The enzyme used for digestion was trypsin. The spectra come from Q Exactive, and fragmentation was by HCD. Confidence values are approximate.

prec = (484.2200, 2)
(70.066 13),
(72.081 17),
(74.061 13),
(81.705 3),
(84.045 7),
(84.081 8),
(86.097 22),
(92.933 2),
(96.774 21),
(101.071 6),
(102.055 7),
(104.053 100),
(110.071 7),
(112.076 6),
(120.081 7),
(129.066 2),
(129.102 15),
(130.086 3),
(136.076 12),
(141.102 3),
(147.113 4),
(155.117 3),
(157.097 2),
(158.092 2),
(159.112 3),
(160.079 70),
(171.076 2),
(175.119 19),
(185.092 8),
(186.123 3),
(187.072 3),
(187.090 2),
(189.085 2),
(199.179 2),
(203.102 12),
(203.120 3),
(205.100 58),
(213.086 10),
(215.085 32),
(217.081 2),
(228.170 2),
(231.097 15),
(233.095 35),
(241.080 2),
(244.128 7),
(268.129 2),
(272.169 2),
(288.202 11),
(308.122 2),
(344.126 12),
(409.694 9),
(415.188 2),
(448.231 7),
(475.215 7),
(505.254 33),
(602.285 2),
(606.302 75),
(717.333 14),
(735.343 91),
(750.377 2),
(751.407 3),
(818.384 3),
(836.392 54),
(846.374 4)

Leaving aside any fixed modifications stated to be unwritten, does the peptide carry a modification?
The answer is yes: carbamidomethylation on C6.

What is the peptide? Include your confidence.
MTETGC(+57.02)LR (0.99)

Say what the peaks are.
74.061: imm T, 84.045: imm E-H2O, 86.097: imm L/I, 102.055: imm E, 104.053: imm M, 158.092: y1-NH3, 175.119: y1, 203.102: internal TE-CO, 205.100: a2, 213.086: internal TE-H2O, 215.085: b2-H2O, 231.097: internal TE, 233.095: b2, 288.202: y2, 344.126: b3-H2O, 409.694: y7-H2O²⁺, 448.231: y3, 475.215: parent-H2O²⁺, 505.254: y4, 606.302: y5, 717.333: y6-H2O, 735.343: y6, 818.384: y7-H2O, 836.392: y7